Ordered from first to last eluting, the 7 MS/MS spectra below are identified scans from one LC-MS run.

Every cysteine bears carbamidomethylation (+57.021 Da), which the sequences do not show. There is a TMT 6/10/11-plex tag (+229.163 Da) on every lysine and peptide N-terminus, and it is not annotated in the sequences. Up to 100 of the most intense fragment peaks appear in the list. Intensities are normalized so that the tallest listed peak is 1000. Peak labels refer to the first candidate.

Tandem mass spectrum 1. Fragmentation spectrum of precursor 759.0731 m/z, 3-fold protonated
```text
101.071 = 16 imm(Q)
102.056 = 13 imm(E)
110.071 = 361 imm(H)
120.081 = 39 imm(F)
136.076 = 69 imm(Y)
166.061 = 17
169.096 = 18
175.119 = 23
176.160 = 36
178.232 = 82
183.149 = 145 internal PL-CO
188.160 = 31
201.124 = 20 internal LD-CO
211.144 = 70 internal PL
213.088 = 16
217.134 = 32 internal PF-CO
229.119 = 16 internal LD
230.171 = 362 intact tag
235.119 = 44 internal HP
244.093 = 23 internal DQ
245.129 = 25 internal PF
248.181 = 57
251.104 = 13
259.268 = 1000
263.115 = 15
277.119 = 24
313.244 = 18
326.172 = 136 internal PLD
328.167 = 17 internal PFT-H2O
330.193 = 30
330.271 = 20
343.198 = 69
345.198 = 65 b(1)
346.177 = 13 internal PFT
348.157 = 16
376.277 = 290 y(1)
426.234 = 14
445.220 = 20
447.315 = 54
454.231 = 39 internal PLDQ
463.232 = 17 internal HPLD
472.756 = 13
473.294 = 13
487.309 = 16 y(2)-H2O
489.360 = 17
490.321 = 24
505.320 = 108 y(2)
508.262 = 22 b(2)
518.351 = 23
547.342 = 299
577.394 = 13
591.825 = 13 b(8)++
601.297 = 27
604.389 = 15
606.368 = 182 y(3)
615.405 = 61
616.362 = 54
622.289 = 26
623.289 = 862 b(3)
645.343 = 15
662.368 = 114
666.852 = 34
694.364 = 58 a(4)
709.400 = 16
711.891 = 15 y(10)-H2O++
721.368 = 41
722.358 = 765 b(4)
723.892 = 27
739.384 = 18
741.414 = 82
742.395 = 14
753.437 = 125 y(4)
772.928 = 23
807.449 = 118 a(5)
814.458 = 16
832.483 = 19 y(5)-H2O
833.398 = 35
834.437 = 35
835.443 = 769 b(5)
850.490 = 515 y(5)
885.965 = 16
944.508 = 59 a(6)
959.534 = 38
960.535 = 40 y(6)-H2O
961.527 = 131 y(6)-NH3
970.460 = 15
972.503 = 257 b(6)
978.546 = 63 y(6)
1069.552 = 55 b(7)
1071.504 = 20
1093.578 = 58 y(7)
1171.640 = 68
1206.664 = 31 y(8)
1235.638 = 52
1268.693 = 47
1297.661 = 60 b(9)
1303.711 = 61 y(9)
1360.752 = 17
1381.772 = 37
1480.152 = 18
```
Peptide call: DYDVIHPLDQPFTEK
Reliability: almost certain
Competing matches: nothing close
Mass error: +1.6 ppm
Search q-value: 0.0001
Protein match: Dihydroxy-acid dehydratase (ilvD, P51785)
Position in protein: 361-375

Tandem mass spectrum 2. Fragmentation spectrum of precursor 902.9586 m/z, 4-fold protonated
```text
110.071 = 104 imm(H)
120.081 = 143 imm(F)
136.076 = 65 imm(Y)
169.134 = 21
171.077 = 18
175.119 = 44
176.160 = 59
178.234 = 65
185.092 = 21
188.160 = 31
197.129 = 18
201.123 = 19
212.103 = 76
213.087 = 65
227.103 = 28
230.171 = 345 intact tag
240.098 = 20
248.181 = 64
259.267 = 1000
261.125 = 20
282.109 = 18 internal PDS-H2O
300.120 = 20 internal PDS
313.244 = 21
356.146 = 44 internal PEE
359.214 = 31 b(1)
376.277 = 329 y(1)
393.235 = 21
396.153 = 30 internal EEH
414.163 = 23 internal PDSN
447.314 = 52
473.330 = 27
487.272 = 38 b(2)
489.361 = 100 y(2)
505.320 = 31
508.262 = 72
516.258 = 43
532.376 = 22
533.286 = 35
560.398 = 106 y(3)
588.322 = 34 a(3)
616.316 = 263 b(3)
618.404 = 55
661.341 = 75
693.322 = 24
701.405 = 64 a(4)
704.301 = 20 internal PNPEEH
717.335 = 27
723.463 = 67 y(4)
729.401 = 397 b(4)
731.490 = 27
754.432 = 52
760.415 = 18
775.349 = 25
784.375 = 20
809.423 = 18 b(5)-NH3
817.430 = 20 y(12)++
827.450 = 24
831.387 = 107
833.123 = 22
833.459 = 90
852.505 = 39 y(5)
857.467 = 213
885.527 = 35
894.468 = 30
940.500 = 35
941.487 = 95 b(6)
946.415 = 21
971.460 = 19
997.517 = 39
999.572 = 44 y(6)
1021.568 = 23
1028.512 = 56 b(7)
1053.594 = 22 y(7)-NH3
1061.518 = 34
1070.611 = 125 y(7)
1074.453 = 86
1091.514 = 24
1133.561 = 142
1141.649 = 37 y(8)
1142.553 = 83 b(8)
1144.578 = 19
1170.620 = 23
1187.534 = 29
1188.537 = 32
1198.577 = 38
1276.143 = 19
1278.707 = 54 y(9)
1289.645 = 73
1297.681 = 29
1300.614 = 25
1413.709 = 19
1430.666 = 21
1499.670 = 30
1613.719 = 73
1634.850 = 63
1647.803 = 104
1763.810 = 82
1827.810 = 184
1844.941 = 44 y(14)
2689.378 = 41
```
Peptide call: EQELPDSNFSTVTSPNPEEHAAFEYAIK
Reliability: highly likely
Competing matches: nothing close
Mass error: +9.1 ppm
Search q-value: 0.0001
Protein match: Phosphoglucomutase (pgcA, P18159)
Position in protein: 262-289

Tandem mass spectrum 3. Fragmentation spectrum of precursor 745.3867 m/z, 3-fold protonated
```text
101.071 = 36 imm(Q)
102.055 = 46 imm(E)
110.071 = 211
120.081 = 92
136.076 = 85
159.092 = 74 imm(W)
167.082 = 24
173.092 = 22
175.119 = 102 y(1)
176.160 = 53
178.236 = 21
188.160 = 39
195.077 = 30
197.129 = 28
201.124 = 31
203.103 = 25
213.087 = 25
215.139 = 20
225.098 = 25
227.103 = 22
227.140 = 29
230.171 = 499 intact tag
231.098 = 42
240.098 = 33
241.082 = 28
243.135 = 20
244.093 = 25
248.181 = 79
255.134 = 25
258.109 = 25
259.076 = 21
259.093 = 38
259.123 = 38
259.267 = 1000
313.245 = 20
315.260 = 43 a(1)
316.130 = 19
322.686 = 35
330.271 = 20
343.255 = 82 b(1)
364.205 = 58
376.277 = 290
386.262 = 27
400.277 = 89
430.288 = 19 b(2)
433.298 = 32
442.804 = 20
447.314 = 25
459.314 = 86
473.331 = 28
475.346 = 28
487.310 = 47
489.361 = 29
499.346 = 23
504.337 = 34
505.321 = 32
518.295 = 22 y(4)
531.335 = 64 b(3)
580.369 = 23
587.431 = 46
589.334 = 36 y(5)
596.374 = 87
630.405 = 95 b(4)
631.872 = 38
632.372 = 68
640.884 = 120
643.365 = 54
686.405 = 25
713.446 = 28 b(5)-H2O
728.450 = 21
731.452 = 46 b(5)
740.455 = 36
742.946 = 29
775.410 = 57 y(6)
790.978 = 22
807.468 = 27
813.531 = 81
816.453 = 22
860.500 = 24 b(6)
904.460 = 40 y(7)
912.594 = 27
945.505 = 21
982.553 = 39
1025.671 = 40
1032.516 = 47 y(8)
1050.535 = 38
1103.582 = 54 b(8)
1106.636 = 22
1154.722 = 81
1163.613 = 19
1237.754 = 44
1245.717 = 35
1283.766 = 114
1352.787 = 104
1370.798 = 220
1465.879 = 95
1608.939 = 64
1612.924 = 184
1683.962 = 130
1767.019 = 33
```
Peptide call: LSTVTEQDVQEWATIER
Reliability: highly likely
Competing matches: nothing close
Mass error: -2.1 ppm
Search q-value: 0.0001
Protein match: Hydroxyethylthiazole kinase (thiM, P39593)
Position in protein: 252-268

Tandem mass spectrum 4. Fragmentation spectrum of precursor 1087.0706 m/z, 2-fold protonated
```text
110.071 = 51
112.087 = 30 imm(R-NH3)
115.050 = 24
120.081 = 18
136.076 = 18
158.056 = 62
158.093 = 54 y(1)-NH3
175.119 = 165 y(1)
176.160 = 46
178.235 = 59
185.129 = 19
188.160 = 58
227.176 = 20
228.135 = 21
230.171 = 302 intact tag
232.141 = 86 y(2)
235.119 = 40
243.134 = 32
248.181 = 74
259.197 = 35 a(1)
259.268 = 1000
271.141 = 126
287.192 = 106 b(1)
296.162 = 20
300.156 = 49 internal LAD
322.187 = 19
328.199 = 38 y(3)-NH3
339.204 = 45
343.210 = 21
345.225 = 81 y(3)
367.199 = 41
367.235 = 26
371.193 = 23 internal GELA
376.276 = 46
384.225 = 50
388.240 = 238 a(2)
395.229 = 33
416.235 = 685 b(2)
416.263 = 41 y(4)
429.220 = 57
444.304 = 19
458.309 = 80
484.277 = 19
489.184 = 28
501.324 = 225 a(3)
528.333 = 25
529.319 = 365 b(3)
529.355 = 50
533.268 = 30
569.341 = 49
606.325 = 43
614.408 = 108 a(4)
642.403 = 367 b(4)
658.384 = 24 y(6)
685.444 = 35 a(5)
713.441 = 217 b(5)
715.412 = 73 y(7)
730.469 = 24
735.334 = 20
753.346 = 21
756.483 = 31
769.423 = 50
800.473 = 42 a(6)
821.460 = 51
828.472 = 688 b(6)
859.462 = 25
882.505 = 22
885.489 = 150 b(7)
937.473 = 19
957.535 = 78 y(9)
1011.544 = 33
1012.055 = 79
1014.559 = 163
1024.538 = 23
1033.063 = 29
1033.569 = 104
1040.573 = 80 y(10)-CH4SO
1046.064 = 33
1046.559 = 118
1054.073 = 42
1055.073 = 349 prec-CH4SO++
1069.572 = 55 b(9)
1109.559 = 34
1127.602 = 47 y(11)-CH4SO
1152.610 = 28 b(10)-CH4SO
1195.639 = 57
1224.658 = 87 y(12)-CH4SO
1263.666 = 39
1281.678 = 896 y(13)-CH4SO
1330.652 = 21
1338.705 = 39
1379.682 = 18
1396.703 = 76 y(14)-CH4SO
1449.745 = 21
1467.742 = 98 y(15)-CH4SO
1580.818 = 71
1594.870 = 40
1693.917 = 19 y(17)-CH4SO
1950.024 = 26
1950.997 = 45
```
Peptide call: GEILADGPSM(+15.99)ELGELALGR
Reliability: almost certain
Competing matches: nothing close
Mass error: -1.5 ppm
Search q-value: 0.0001
Protein match: DNA-directed RNA polymerase subunit beta (rpoB, P37870)
Position in protein: 739-757

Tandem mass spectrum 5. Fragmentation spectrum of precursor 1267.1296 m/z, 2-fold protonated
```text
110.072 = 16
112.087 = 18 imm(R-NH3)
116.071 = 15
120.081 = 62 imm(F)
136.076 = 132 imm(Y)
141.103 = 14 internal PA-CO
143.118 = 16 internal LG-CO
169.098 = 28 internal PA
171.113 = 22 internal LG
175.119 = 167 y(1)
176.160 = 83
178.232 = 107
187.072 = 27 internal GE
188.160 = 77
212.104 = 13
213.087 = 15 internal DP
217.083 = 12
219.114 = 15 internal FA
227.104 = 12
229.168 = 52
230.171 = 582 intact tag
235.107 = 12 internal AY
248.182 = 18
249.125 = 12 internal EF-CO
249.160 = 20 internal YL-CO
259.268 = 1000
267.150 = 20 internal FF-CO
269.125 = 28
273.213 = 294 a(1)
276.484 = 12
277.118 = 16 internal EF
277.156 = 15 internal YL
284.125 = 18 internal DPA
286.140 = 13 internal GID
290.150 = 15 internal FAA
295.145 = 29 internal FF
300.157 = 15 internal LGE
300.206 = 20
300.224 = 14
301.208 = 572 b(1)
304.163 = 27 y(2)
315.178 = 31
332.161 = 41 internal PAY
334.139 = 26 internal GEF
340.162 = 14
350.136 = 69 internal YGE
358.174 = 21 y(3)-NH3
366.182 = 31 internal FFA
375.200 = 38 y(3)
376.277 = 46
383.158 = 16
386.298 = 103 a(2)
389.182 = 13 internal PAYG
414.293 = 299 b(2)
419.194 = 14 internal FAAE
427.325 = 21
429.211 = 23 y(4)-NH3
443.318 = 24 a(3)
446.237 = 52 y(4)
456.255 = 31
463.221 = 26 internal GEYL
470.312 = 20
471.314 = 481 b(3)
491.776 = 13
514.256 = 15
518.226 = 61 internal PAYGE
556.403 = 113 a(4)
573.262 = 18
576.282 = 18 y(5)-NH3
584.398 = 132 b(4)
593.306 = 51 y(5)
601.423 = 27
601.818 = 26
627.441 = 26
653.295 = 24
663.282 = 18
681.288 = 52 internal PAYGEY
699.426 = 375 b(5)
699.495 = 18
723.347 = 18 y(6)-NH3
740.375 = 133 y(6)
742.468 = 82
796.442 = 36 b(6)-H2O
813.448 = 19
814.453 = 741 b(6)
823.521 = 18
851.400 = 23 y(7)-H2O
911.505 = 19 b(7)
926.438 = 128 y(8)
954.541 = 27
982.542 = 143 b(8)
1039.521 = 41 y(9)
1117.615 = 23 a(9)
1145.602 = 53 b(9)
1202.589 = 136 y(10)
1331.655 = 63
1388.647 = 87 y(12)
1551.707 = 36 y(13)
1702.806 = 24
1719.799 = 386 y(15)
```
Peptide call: ALGIDDPAYGEYLGEFFAAER
Reliability: almost certain
Competing matches: nothing close
Mass error: +2.8 ppm
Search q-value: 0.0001
Protein match: Phosphoserine phosphatase (serB, P94512)
Position in protein: 106-126

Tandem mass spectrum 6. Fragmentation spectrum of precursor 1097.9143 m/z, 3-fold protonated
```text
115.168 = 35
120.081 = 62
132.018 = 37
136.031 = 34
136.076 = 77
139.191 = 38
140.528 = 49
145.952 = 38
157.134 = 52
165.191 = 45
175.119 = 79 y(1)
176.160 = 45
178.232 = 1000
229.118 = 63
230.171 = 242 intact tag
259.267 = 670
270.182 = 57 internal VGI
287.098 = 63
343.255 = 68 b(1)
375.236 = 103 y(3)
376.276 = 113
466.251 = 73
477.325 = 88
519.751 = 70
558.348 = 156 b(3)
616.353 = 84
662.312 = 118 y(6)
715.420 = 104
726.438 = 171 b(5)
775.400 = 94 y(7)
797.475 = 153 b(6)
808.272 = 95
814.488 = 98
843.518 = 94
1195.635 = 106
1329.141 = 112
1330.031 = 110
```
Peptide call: ISQPAASENEVGIDLTLEVALHLGDDTVR
Reliability: highly likely
Competing matches: nothing close
Mass error: +0.4 ppm
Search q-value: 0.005
Protein match: ATP synthase subunit beta (atpD, P37809)
Position in protein: 32-60

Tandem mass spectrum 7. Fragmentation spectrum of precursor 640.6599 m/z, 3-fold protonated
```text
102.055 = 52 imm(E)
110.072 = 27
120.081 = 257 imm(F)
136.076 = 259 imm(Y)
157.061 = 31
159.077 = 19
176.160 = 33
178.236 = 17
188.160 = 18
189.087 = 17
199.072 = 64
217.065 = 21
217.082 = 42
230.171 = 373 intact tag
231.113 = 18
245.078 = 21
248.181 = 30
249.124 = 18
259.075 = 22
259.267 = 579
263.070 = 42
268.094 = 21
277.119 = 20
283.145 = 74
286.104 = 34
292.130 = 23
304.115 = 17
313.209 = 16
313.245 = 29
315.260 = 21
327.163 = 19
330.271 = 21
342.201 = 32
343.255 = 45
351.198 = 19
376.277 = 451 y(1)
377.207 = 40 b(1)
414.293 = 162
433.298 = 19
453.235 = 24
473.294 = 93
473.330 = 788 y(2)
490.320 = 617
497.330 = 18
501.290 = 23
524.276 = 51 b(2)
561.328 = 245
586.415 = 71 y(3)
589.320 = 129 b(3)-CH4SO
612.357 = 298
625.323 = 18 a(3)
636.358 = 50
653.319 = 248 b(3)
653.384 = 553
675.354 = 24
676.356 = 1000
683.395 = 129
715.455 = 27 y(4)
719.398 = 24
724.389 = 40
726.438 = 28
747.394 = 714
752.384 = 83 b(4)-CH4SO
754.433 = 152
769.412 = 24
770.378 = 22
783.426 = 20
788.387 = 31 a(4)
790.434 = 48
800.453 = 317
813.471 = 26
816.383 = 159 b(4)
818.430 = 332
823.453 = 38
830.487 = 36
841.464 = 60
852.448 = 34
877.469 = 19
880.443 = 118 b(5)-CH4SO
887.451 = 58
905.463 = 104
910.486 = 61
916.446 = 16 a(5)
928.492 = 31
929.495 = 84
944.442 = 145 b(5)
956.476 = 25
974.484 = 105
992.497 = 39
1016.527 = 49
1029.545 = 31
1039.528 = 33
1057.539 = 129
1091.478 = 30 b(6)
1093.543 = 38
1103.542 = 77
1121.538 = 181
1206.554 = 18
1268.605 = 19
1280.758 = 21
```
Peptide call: M(+15.99)FEYQM(+15.99)NELPK
Reliability: almost certain
Competing matches: nothing close
Mass error: +0.2 ppm
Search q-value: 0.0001
Protein match: AB hydrolase superfamily protein YisY (yisY, O06734)
Position in protein: 36-46

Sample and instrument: Taxon: Bacillus subtilis PY79. Cleaved with trypsin. Recorded on Orbitrap Fusion.